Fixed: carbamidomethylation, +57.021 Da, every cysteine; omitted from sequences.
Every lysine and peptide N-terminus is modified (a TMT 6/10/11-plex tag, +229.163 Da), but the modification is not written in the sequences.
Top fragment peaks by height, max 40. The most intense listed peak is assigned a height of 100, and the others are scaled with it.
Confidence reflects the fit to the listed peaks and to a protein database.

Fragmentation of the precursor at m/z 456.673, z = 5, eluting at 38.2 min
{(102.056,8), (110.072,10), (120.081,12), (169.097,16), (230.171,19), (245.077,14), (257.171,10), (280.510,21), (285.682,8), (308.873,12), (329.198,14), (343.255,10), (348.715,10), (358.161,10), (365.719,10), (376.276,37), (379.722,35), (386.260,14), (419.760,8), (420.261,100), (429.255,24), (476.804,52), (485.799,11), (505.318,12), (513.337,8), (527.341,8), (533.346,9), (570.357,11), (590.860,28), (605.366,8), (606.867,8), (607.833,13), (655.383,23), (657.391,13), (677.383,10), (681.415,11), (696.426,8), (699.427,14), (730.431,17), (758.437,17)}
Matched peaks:
y1 +K: 376.276
y2 +H: 513.337
y2^2: 257.171
y3 +G: 570.357
y3^2: 285.682
y4 +S: 657.391
y4^2: 329.198
y5 +T: 758.437
y5^2: 379.722
y6^2 +V: 429.255
y7^2 +L: 485.799
y9^2 +DE: 607.833
b3^2 +HKD: 420.261
b3^3: 280.510
b4^2 +I: 476.804
b5^2 +I: 533.346
b6^2 +D: 590.860
b7^2 +E: 655.383
internal DE: 245.077
internal IDE: 358.161
E immonium: 102.056
H immonium: 110.072
whole tag: 230.171
Match: HKDIIDELVTSGHK, 99%
Elemental formula: C93[13C]12H174N23[15N]3O29
Calculated mass: 2278.3254 Da
Share of listed intensity explained: 73%
Bonds covered: 11 of 13
Precursor neutral mass: 2278.329 Da
Order not shown by the fragments: H1-D3

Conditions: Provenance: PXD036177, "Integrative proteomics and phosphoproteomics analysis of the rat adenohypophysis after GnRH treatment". Organism(s): Rattus norvegicus. Recorded for this sample: material: adenohypophysis; multiplexed conditions: negative control and GnRH (gonadorelin) treated. The proteins were cleaved with trypsin. Run on Q Exactive HF, fragmented with HCD.